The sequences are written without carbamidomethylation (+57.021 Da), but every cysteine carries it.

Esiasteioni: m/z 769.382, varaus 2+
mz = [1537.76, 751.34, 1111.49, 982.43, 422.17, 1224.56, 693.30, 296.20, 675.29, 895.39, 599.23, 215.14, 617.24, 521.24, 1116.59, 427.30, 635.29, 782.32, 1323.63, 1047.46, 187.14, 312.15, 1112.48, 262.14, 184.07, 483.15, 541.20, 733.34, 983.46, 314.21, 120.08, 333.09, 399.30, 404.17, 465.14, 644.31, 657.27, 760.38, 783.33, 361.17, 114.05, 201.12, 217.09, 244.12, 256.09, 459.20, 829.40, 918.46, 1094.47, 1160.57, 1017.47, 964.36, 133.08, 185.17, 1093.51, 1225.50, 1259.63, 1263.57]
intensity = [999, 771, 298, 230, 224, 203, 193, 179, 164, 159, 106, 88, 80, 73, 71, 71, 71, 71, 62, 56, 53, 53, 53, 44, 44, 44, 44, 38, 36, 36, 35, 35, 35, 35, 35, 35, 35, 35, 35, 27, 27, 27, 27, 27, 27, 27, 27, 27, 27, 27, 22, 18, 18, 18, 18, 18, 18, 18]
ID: ITVIESLM(+15.99)NVCDK [0.99]
PTMs: oxidation on M8
Monoisotopic mass: 1536.7528 Da
Cleavages seen: 10 of 12
Precursor neutral mass: 1536.749 Da
Residues whose order the peaks leave open: I1-T2, D12-K13
Explained peaks: 187.14 -> a2, 215.14 -> b2, 244.12 -> y2-H2O, 262.14 -> y2, 296.20 -> b3-H2O, 314.21 -> b3, 422.17 -> y3, 521.24 -> y4, 635.29 -> y5, 760.38 -> precursor-H2O^2+, 782.32 -> y6, 895.39 -> y7, 982.43 -> y8, 1094.47 -> y9-NH3, 1111.49 -> y9, 1116.59 -> b10, 1224.56 -> y10, 1259.63 -> y11-CH4SO, 1323.63 -> y11, 1537.76 -> precursor

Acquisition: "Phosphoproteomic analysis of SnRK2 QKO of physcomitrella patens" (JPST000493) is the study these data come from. The sample: organism: Physcomitrella patens. Cleaved with trypsin. Acquisition instrument: TripleTOF 5600.